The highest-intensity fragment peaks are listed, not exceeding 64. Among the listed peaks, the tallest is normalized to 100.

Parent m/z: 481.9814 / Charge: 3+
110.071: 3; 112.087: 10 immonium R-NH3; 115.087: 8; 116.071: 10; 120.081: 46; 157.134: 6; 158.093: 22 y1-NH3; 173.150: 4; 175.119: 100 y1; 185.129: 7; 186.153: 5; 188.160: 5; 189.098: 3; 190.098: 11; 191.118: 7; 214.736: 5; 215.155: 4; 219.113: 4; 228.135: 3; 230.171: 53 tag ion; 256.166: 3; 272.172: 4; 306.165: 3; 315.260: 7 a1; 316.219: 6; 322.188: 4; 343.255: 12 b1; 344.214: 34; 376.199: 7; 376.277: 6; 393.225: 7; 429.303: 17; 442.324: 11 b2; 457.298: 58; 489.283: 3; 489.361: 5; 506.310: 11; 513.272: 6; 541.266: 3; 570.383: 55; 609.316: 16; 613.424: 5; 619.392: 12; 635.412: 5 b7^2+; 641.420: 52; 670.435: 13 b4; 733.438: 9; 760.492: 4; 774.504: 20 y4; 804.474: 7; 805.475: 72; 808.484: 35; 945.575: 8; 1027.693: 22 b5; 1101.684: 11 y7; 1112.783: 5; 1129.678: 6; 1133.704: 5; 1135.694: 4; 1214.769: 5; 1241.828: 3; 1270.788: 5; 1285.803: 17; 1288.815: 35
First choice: [TMT6plex]-IVLDK[TMT6plex]LER (98%)
Modified residues: a TMT 6/10/11-plex tag on the N-terminus and a TMT 6/10/11-plex tag on K5 | Chemical formula: C60[13C]8H120N14[15N]2O17 | Calculated mass: 1442.9226 Da | Precursor error: -0.2 ppm | Explained intensity: 30% | Bond coverage: 5 of 7 | Observed mass: 1442.922 Da | Order not shown by the fragments: L3-D4, L6-E7

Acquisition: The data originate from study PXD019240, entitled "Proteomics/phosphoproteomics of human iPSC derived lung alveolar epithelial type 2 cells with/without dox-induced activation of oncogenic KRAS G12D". The material is from Homo sapiens. The sample: strain: iPSC line with NKX2-1 GFP and SFTPC tdTomato reporters; material: iPSC-derived alveolar epithelial type 2 cells; genotype: doxycycline-inducible KRAS G12D in AAVS1; extract: whole proteome; tmt mix: doxycycline vs vehicle. Digestion protease: trypsin. Instrument used: Q Exactive HF-X. Fragment peaks have been charge-reduced to 1+ wherever their charge could be determined.